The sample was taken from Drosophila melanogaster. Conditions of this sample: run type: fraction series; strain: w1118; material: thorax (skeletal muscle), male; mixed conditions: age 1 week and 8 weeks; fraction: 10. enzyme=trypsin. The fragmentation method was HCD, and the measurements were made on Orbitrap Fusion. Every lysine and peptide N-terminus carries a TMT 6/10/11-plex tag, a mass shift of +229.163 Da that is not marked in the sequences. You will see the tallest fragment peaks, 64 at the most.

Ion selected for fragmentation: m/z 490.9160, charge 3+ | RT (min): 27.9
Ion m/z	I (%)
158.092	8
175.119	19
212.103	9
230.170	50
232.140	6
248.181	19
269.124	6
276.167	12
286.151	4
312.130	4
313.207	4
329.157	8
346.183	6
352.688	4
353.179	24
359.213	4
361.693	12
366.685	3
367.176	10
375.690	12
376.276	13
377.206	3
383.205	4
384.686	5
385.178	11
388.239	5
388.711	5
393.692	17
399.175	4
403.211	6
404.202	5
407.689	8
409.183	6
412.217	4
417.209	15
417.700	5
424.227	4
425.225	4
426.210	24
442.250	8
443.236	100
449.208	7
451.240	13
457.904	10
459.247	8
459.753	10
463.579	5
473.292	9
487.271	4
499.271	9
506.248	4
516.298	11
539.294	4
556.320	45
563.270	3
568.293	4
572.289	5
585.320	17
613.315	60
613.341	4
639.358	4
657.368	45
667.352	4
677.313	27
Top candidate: M[+15.9949]EGNHTLPNGR (almost certain)
Elemental formula: C57[13C]4H100N19[15N]O20S
Calculated monoisotopic mass: 1469.7248 Da
Precursor mass error: +0.9 ppm
Intensity explained: 60%
Backbone bonds with an ion: 10 of 10
Peaks accounted for:
mz,ion
158.092,y1-17
175.119,y1
212.103,int(PN)
230.170,tag ion
232.140,y2
269.124,int(PNG)
329.157,y3-17
346.183,y3
377.206,b1
388.711,y7-18(2+)
399.175,b5-17(2+)
407.689,b5(2+)
425.225,y4-18
426.210,y4-17
442.250,b2-64
443.236,y4
449.208,b6-18(2+)
499.271,b3-64
506.248,b2
539.294,y5-17
556.320,y5
563.270,b3
613.315,b4-64
639.358,y6-18
657.368,y6
677.313,b4